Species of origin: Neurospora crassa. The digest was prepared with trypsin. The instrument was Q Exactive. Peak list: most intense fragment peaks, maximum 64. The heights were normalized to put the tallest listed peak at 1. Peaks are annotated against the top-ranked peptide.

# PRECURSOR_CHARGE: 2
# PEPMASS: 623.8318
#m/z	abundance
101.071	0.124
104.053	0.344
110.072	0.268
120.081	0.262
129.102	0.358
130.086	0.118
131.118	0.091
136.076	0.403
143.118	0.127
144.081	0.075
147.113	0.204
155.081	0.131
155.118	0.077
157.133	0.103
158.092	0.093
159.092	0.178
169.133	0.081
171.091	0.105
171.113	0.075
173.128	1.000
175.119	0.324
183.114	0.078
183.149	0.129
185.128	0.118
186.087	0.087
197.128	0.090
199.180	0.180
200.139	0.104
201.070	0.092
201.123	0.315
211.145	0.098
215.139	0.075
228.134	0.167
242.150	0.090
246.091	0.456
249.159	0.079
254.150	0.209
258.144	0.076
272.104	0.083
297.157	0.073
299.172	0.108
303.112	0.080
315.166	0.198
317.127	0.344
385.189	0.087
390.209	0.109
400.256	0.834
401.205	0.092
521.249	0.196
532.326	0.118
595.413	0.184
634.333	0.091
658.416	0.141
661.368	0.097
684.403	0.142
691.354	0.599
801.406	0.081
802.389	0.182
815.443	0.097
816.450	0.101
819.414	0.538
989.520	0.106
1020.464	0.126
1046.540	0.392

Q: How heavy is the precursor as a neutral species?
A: Mass (neutral) 1245.649 Da, computed as (m/z − 1.00728) × 2.

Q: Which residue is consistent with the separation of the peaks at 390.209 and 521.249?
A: Between the peaks lies a gap of 131.040, matching methionine (M), for which the residue mass is 131.040.

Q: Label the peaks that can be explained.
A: Q immonium = 101.071 | M immonium = 104.053 | int(LG-CO) = 143.118 | y1-NH3+ = 158.092 | int(LG) = 171.113 | a2+ = 173.128 | y1+ = 175.119 | b2-H2O+ = 183.114 | int(QG) = 186.087 | b2+ = 201.123 | int(LGG) = 228.134 | int(IQ) = 242.150 | int(MN) = 246.091 | b3+ = 258.144 | b4-H2O+ = 297.157 | int(GIQ) = 299.172 | b4+ = 315.166 | y3+ = 390.209 | y7-H2O++ = 401.205 | y4+ = 521.249 | y5+ = 634.333 | y6+ = 691.354 | y7-H2O+ = 801.406 | y7-NH3+ = 802.389 | y7+ = 819.414 | y9+ = 989.520 | y10+ = 1046.540

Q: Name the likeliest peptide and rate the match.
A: SLGGIQGLMNTR
Probability: 0.99
Also possible: n/a

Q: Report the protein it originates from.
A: Universal stress protein family domain-containing protein (NCU00004, Q7RYA1), residues 156 to 167.

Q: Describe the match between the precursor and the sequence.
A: Calculation gives m/z 623.8323, hence an error of -0.7 ppm.

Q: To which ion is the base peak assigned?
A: The signal at m/z 173.128 corresponds to a2+, namely the first 2 residues (SL), charge 1+, minus CO.